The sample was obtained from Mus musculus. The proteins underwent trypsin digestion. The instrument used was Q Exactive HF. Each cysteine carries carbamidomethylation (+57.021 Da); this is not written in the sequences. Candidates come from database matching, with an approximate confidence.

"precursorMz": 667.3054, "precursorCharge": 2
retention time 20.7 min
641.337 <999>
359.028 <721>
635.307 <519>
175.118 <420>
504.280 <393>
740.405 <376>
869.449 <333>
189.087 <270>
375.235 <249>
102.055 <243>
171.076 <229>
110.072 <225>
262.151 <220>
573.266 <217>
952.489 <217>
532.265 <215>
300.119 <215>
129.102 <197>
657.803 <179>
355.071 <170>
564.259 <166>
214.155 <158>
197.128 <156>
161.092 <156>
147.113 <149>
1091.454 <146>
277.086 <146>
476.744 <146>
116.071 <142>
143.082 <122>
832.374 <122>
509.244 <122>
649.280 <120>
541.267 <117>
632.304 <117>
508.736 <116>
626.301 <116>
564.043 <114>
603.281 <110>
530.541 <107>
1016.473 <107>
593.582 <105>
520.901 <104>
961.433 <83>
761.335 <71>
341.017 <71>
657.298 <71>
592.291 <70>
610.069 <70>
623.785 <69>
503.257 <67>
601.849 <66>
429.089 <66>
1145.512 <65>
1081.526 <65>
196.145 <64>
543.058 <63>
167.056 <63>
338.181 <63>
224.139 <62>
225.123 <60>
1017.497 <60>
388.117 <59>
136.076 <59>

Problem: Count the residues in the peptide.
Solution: Residues: 11.

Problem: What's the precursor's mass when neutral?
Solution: Applying (m/z − 1.00728) × 2 yields 1332.596 Da.

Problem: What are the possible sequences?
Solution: STEM(+15.99)EVHELSR
Chance of being right: 99%

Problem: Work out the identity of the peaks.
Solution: 175.118: y1; 262.151: y2; 375.235: y3; 504.280: y4; 641.337: y5; 740.405: y6; 869.449: y7; 1016.473: y8; 1145.512: y9; 573.266: y9²⁺; 623.785: y10²⁺; 189.087: b2; 952.489: y8-CH4SO; 1081.526: y9-CH4SO; 541.267: y9-CH4SO²⁺; 564.259: y9-H2O²⁺; 171.076: b2-H2O; 300.119: b3-H2O; 161.092: a2; 635.307: prec-CH4SO²⁺; 277.086: int(EM(+15.99)); 102.055: immonium E; 110.072: immonium H

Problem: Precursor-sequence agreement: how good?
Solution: A theoretical m/z of 667.3063 puts the error at -1.3 ppm.

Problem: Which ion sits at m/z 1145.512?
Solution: m/z 1145.512 is y9: the last 9 residues (EMEVHELSR), charge 1+.